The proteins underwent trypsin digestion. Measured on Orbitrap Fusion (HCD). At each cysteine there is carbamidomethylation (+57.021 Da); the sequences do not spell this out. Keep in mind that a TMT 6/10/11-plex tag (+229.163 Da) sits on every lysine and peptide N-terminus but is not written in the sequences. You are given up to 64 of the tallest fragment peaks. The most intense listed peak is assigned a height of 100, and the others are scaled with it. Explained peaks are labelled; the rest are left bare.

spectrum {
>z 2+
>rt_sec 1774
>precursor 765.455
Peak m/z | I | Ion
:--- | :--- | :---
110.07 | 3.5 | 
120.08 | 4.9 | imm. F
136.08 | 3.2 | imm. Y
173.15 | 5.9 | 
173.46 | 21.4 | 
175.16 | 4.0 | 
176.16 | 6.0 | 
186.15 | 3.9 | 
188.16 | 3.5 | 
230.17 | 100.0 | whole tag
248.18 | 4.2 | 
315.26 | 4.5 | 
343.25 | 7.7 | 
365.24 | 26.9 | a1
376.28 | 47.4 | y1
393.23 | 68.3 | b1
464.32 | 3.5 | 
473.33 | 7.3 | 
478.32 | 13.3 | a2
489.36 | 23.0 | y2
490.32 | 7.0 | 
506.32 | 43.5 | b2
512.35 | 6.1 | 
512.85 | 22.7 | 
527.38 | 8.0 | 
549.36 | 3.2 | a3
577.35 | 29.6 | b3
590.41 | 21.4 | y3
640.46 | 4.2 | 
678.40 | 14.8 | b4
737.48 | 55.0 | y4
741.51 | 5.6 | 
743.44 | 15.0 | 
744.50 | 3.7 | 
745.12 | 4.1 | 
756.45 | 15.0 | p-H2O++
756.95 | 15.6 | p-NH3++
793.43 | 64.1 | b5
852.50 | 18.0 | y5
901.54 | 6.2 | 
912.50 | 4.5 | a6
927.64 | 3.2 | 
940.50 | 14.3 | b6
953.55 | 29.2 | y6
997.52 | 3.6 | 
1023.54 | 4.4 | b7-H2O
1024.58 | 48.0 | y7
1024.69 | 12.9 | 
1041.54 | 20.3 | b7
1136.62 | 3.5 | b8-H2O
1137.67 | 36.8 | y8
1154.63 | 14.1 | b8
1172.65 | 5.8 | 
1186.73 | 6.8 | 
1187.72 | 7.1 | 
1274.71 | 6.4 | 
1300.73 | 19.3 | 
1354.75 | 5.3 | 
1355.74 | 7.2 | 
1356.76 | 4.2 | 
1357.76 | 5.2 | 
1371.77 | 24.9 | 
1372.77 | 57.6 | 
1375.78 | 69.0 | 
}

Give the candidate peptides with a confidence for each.
YIATDFTLK [high]

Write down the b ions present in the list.
b1, b2, b3, b4, b5, b6, b7 and b8.

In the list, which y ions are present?
y1, y2, y3, y4, y5, y6, y7 and y8.